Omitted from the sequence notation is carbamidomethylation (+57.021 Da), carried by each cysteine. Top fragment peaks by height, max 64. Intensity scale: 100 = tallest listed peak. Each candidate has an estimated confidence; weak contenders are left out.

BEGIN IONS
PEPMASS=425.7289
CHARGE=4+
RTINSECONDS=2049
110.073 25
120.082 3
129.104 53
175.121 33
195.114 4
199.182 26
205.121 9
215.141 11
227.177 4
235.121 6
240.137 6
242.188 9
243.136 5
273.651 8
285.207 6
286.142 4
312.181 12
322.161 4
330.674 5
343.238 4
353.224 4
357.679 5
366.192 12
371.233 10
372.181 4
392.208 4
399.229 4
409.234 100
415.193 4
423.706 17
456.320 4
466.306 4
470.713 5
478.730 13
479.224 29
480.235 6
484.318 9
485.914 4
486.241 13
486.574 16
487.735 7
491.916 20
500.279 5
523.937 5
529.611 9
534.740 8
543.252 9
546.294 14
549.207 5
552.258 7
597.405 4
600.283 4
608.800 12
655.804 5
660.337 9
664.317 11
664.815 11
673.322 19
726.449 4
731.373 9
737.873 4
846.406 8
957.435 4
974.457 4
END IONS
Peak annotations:
175.121	y1
312.181	y2
409.234	y3
205.121	y3++
546.294	y4
273.651	y4++
660.337	y5
330.674	y5++
731.373	y6
366.192	y6++
846.406	y7
423.706	y7++
974.457	y8
487.735	y8++
552.258	y9++
608.800	y10++
673.322	y11++
491.916	y12+++
529.611	y13+++
227.177	b2
484.318	b4
597.405	b5
726.449	b6
392.208	y3-NH3
322.161	y5-NH3++
357.679	y6-NH3++
415.193	y7-NH3++
957.435	y8-NH3
479.224	y8-NH3++
543.252	y9-H2O++
600.283	y10-NH3++
664.317	y11-H2O++
664.815	y11-NH3++
466.306	b4-H2O
199.182	a2
456.320	a4
215.141	int EL-CO
235.121	int HP
242.188	int LK
243.136	int EL
353.224	int LKE-H2O
371.233	int LKE
372.181	int ELE
500.279	int KELE
110.073	immonium H
Proposed sequence: LLKELEQN(deam)ANHPHR
Confidence: 0.99
Molecular formula: C73H118N24O23
Cleavages seen: 13 of 13
Residues whose order the peaks leave open: none

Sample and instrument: Species sampled: Homo sapiens. Proteins were digested with trypsin. The fragmentation method was HCD.